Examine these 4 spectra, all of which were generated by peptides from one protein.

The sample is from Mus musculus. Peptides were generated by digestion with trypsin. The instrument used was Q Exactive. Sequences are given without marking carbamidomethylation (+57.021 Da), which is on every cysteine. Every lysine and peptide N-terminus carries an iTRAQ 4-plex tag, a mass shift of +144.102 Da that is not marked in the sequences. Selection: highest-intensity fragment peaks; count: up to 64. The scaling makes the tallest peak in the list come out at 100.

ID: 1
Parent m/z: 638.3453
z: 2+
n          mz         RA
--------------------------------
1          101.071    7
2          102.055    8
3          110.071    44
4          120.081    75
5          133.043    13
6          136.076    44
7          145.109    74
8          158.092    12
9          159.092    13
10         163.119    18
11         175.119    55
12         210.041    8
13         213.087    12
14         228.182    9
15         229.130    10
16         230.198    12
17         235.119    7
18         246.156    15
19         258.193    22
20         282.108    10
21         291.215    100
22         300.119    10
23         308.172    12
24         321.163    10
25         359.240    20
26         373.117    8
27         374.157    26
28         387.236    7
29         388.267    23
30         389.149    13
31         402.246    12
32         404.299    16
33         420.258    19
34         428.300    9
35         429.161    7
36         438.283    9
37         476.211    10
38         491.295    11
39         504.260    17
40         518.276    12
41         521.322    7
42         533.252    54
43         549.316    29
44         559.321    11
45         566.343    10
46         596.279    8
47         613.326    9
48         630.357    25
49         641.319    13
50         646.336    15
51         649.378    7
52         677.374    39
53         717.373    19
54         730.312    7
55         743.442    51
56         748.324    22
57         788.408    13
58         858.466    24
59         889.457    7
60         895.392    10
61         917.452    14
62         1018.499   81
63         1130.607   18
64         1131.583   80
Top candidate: ICDIAAELAR
Est. probability: 0.99
Peak assignments: y1 +R 175.119 | y2 +A 246.156 | y3 +L 359.240 | y5 +AE 559.321 | y6 +A 630.357 | y7 +I 743.442 | y8 +D 858.466 | y9 +C 1018.499 | b1 +I 258.193 | b3 +CD 533.252 | b4 +I 646.336 | b5 +A 717.373 | b6 +A 788.408 | b7 +E 917.452 | y1-17 158.092 | y2-17 229.130 | y6-17 613.326 | a1 230.198 | a7 889.457 | int. CDI 389.149 | immonium E 102.055 | immonium C(cam) 133.043 | intact tag 145.109

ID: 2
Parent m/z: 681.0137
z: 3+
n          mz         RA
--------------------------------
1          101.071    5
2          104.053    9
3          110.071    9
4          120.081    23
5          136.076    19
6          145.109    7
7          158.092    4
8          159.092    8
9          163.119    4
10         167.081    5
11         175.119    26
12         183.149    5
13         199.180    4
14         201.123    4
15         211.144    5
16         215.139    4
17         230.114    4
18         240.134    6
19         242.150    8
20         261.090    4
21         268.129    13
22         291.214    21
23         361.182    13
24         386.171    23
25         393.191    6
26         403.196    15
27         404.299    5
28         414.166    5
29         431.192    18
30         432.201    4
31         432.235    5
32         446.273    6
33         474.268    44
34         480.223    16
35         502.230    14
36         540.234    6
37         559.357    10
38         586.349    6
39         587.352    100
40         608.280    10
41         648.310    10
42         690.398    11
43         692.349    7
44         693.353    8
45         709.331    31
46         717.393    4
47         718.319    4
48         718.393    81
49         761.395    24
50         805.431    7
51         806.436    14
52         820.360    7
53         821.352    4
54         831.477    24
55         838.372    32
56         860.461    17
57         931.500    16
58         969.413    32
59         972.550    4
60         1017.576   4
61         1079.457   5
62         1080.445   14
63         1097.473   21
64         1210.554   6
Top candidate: SELLMIIQMETQSSMR
Est. probability: 0.99
Peak assignments: y1 +R 175.119 | y3 +SM 393.191 | y4 +S 480.223 | y5 +Q 608.280 | y6 +T 709.331 | y7 +E 838.372 | y8 +M 969.413 | y9 +Q 1097.473 | y10 +I 1210.554 | b2 +SE 361.182 | b3 +L 474.268 | b4 +L 587.352 | b5 +M 718.393 | b6 +I 831.477 | y1-17 158.092 | y7-18 820.360 | y7-17 821.352 | y9-18 1079.457 | y9-17 1080.445 | y9-18(2+) 540.234 | a3 446.273 | a4 559.357 | a5 690.398 | int. TQ 230.114 | int. IQ 242.150 | int. ME 261.090 | int. IQME 502.230 | immonium Q 101.071 | immonium M 104.053 | intact tag 145.109

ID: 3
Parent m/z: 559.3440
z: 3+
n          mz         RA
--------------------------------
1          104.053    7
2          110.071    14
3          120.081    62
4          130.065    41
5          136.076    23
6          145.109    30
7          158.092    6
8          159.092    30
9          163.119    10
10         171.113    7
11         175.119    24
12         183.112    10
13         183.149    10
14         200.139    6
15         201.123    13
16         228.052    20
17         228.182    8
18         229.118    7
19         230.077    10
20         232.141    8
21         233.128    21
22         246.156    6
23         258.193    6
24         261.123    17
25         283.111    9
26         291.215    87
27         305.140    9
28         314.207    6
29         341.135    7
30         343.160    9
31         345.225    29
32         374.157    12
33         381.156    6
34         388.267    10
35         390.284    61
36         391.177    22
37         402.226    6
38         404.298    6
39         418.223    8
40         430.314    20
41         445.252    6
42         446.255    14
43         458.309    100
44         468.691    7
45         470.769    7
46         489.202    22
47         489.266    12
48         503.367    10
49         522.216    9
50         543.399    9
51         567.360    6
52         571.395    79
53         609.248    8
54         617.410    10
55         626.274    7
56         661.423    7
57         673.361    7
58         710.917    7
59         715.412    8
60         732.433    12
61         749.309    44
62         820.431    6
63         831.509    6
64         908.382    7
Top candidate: SLLIPYLDNLVK
Est. probability: 0.99
Peak assignments: y1 +K 291.215 | y2 +V 390.284 | y3 +L 503.367 | y4 +N 617.410 | y5 +D 732.433 | b1 +S 232.141 | b2 +L 345.225 | b3 +L 458.309 | b4 +I 571.395 | b6 +PY 831.509 | y5-17 715.412 | a3 430.314 | a4 543.399 | int. LD-28 201.123 | int. LD 229.118 | int. DN 230.077 | int. PY-28 233.128 | int. PY 261.123 | int. LDN 343.160 | immonium Y 136.076 | intact tag 145.109

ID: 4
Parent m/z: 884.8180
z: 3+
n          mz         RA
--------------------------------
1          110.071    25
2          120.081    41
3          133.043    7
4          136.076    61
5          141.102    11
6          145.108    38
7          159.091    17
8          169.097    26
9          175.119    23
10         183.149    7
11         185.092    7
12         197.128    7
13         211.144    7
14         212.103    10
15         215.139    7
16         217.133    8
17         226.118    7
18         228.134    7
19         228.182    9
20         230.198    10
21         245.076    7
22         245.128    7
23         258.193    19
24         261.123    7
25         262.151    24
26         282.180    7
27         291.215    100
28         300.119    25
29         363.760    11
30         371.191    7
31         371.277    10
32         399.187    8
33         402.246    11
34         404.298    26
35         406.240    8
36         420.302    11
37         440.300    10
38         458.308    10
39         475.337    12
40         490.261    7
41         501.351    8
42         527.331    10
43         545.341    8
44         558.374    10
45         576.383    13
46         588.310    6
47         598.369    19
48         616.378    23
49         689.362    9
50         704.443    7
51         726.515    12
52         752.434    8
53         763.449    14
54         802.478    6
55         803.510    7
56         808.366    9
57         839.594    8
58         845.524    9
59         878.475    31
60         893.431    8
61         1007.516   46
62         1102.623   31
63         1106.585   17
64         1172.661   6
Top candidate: LLSSAFDEVYPALPSDVQTAIK
Est. probability: 0.99
Peak assignments: y1 +K 291.215 | y2 +I 404.298 | y3 +A 475.337 | y4 +T 576.383 | y5 +Q 704.443 | y6 +V 803.510 | y9 +PSD 1102.623 | b1 +L 258.193 | b2 +L 371.277 | b3 +S 458.308 | b4 +S 545.341 | b5 +A 616.378 | b6 +F 763.449 | b7 +D 878.475 | b8 +E 1007.516 | b9 +V 1106.585 | y4-18 558.374 | b3-18 440.300 | b4-18 527.331 | b5-18 598.369 | a1 230.198 | int. PA-28 141.102 | int. PA 169.097 | int. LP-28 183.149 | int. PS 185.092 | int. LP 211.144 | int. VQ 228.134 | int. DE 245.076 | int. YP 261.123 | int. PAL 282.180 | int. PSD 300.119 | int. PSDV 399.187 | immonium F 120.081 | immonium Y 136.076 | intact tag 145.108

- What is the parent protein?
  Importin-5 (Ipo5, Q8BKC5).

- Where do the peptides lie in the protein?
  LLSSAFDEVYPALPSDVQTAIK (69-90), SELLMIIQMETQSSMR (91-106), ICDIAAELAR (109-118), SLLIPYLDNLVK (476-487).

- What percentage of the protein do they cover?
  5% coverage, from 60 of 1097 residues.